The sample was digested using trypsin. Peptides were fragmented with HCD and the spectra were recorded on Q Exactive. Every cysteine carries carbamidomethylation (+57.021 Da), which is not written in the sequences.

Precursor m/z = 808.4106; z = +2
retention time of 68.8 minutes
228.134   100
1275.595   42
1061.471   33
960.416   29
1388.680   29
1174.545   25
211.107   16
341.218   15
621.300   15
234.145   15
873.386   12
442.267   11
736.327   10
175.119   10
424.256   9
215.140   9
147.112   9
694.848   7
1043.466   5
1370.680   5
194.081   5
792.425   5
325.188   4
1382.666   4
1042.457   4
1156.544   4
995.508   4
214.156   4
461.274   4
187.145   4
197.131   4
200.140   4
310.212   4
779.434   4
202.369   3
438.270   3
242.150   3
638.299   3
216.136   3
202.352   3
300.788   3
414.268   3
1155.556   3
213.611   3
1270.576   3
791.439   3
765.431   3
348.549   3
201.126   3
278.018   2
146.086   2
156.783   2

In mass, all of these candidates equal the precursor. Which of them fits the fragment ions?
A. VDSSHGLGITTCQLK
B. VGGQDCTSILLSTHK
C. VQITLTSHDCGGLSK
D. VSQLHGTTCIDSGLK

C, that is, VQITLTSHDCGGLSK.

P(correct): 0.99
Peaks accounted for:
147.112: y1
234.145: y2
461.274: y5
621.300: y6
736.327: y7
873.386: y8
960.416: y9
1061.471: y10
1174.545: y11
1275.595: y12
638.299: y12^2
1388.680: y13
694.848: y13^2
228.134: b2
341.218: b3
442.267: b4
995.508: b9
1155.556: b10
1382.666: b13
216.136: y2-18
1043.466: y10-18
1156.544: y11-18
1370.680: y13-18
211.107: b2-17
424.256: b4-18
200.140: a2
414.268: a4
187.145: internal IT-28
214.156: internal QI-28
215.140: internal IT
242.150: internal QI